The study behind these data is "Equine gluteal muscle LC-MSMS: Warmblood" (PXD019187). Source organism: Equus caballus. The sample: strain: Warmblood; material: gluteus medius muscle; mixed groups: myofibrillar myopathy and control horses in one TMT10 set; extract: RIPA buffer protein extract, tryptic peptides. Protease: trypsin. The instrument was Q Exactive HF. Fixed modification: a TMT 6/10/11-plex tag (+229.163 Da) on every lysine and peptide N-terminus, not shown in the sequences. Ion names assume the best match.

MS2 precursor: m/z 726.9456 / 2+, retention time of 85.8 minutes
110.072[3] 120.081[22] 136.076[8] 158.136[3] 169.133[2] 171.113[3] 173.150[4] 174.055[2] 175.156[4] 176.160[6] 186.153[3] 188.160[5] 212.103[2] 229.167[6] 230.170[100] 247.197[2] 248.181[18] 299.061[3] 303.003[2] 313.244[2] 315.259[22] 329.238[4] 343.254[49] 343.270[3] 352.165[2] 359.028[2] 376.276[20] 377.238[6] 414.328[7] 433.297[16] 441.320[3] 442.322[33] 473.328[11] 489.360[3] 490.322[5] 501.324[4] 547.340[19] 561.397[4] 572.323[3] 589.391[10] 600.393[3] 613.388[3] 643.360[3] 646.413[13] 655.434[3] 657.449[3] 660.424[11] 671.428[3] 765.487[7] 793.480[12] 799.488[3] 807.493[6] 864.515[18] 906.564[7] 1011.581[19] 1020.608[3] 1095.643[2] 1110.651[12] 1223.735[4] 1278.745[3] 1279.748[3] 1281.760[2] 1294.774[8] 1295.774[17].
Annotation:
whole tag	230.170
b1	343.254
b2	442.322
a1	315.259
immonium F	120.081
y1	376.276
y3	547.340
y7	1011.581
y6	864.515
y2	433.297
b4	646.413
b5	793.480
y8	1110.651
y4	660.424
b3	589.391
a5	765.487
b6	906.564
a2	414.328
y5	807.493
a3	561.397
b7	1020.608
internal FGF	352.165
Plausible peptides:
- LVFGFLNGK	near certain
Modified residues: only the fixed ones
Mass error: -9.6 ppm
Share of listed intensity explained: 69%
Bond coverage: 8 of 8
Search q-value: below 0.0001
Stretches of unproven order: none